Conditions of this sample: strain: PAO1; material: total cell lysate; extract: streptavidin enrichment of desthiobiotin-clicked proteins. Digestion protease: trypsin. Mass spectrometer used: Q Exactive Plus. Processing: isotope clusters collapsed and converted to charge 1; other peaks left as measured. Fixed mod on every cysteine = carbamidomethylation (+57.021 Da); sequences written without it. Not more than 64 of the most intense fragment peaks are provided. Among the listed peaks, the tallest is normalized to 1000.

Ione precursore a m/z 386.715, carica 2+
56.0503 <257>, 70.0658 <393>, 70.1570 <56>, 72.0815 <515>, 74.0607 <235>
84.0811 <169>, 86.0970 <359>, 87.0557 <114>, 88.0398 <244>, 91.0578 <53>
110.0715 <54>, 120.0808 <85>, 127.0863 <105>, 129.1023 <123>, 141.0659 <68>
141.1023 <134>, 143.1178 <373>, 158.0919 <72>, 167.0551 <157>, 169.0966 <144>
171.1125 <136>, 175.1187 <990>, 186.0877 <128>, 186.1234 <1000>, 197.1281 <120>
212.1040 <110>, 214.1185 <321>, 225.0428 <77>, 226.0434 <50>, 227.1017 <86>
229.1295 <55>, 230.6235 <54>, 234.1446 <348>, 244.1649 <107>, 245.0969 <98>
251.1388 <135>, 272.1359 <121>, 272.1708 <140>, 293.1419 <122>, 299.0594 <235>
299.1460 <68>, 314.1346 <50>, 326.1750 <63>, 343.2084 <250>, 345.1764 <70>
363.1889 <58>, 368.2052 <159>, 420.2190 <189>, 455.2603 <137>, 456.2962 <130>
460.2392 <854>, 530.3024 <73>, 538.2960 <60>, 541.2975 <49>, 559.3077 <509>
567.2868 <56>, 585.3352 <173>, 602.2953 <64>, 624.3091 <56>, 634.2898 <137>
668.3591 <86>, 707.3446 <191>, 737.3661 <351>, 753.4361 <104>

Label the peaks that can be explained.
ion	m/z
y2 +SK	234.1446
y3 +E	363.1889
y4 +P	460.2392
y4²⁺	230.6235
y5 +V	559.3077
b2 +NV	214.1185
y1-H2O	129.1023
y3-H2O	345.1764
y5-H2O	541.2975
a1	87.0557
a2	186.1234
internal PES	314.1346
imm P	70.0658
imm V	72.0815
imm K-NH3	84.0811

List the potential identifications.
{"NVVPESK": "90%"}

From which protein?
Cbb3-type cytochrome c oxidase subunit II (ccoO, A0A071L2F4), residues 130 to 136; it is shared, with other genes numbering 1.